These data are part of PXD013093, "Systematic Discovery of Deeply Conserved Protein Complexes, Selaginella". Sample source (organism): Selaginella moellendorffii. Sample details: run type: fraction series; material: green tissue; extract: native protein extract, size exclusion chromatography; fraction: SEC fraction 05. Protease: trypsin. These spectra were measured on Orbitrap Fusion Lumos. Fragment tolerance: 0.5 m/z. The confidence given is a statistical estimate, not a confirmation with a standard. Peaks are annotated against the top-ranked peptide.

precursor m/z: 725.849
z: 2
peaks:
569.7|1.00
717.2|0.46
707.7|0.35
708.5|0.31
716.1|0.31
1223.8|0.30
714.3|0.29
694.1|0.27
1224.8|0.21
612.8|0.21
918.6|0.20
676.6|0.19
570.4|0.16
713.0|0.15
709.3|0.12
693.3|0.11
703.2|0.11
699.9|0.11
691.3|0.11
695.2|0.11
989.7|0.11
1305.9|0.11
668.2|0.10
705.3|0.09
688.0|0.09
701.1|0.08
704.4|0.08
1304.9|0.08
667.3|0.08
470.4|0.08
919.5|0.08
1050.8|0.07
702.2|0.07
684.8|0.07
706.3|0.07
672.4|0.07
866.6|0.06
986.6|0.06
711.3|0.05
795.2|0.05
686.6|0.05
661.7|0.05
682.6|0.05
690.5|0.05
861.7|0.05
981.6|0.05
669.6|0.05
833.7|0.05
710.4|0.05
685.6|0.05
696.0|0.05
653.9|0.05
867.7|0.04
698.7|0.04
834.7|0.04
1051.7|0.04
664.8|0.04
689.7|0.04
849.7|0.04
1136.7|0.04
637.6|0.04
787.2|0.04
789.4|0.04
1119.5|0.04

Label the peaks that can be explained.
470.4 → y4
612.8 → y11++
676.6 → y12++
705.3 → b7
717.2 → prec-H2O++
861.7 → y7
918.6 → y8
919.5 → y8 13C
981.6 → b9
989.7 → y9
1136.7 → y10
1223.8 → y11
1224.8 → y11 13C
1304.9 → b12

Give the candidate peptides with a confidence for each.
VQSM(ox)AGDM(ox)EPLIK [almost certain]

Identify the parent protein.
Mce/MlaD domain-containing protein (SELMODRAFT_408827, D8RA32), residues 287 to 299; number of other genes with the same peptide: 1.

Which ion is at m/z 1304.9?
mz=1304.9; ion=b12; description=the first 12 residues (VQSMAGDMEPLI), charge 1+

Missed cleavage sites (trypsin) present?
None present.